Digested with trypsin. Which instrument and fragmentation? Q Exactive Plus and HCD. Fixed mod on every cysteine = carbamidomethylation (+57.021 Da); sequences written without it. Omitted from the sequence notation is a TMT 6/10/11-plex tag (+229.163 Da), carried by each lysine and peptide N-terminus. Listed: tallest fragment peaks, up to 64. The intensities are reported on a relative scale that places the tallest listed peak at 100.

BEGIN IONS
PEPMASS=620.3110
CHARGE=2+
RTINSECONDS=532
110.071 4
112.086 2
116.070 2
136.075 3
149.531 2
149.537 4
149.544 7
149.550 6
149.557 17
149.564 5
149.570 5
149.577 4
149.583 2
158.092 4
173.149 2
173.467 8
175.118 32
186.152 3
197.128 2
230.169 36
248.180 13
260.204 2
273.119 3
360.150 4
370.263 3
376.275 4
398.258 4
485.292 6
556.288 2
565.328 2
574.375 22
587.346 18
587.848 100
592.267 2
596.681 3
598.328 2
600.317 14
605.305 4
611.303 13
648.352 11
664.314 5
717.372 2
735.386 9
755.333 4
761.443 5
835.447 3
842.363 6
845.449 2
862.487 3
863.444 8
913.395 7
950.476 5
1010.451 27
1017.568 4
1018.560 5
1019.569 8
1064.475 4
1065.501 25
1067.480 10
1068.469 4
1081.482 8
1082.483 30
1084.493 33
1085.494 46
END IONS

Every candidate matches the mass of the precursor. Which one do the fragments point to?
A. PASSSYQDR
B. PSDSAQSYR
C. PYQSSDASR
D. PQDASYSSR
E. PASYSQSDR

Choose E, PASYSQSDR.

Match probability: 0.99
Annotation: 112.086 [immonium R-NH3], 136.075 [immonium Y], 158.092 [y1-NH3], 175.118 [y1], 230.169 [tag ion], 273.119 [y2-NH3], 360.150 [y3-NH3], 370.263 [a2], 398.258 [b2], 485.292 [b3], 592.267 [y5], 611.303 [precursor-H2O^2+], 648.352 [b4], 717.372 [b5-H2O], 735.386 [b5], 755.333 [y6], 835.447 [a6], 842.363 [y7], 863.444 [b6], 913.395 [y8], 950.476 [b7], 1065.501 [b8]